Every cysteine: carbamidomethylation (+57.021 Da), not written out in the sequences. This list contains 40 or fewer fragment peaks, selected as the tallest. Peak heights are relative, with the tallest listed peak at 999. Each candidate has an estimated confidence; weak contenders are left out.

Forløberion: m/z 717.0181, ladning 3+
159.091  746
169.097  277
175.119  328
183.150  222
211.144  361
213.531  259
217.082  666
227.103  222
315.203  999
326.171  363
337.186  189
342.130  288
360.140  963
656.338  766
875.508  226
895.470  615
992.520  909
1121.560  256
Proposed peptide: [Acetyl]-TTDMIDPLVEPPAAPPTADR
Match probability: 0.90
PTMs: acetylation on the N-terminus
Elemental formula: C93H149N23O33S
Precursor error: -3.9 ppm
Explained intensity: 74%
Observed mass: 2148.032 Da
Peak annotations:
* 169.097 = int. PA
* 175.119 = y1
* 183.150 = int. PL-CO
* 211.144 = int. PL
* 217.082 = int. TD
* 227.103 = b2-H2O
* 326.171 = int. IDP
* 337.186 = int. PPAA
* 342.130 = b3-H2O
* 360.140 = b3
* 656.338 = y6
* 895.470 = y9
* 992.520 = y10
* 1121.560 = y11

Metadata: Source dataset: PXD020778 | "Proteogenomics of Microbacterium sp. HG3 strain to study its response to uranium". Sampled organism(s): Microbacterium sp. The sample: strain: HG3. Protease used: trypsin. Data were collected on Q Exactive HF.